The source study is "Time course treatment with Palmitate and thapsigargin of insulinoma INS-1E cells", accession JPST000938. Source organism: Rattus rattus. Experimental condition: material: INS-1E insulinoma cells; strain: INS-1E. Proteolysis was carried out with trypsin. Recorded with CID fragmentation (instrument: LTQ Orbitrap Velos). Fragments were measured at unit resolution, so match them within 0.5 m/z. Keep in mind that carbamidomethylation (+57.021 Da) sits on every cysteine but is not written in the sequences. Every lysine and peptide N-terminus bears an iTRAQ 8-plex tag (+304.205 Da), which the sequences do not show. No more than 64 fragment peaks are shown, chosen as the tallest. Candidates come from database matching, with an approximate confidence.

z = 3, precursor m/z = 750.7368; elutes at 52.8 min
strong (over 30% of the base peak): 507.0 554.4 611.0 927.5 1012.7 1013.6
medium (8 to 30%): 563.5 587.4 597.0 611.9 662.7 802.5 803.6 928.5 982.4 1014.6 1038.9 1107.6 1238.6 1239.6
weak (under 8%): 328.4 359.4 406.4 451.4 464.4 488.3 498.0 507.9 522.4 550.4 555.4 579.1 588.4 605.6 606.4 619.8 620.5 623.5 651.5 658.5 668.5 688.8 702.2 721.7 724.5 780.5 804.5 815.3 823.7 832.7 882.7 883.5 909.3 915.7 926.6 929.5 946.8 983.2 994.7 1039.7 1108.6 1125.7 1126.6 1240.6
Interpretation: TSSAEM(ox)PTIPLGSAVEAIR
P(correct): 0.99
Other contenders: none in contention
Modified residues: oxidation on M6
Elemental formula: C89[13C]7H164N25[15N]O33S
Monoisotopic mass: 2249.1880 Da
Mass error: +0.3 ppm
Explained intensity: 74%
Bonds covered: 13 of 18
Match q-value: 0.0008
Protein: MICOS complex subunit Mic60 (Immt, Q3KR86)
Protein positions: 534-552
Observed mass: 2249.189 Da
Order not fixed by the main ion series: S2-A4, P7-I9, G12-S13
Ion assignments:
- y3+, 359.4
- y4+, 488.3
- y5+, 587.4
- y6+, 658.5
- y8+, 802.5
- y9+, 915.7
- y10+, 1012.7
- y10++, 507.0
- y13++, 662.7
- b1+, 406.4
- b4+, 651.5
- b5+, 780.5
- b6+, 927.5
- b9+, 1238.6
- b10++, 668.5
- b17++, 982.4
- b18++, 1038.9
- y10-H2O+, 994.7
- b8-H2O+, 1107.6
- b9-H2O++, 611.0
- a4+, 623.5
- y11++ or b8++, 563.5
- y5+ isotope, 588.4
- y8+ isotope, 803.6
- b6+ isotope, 928.5
- y10+ isotope, 1013.6
- b8-H2O+ isotope, 1108.6
- b9+ isotope, 1239.6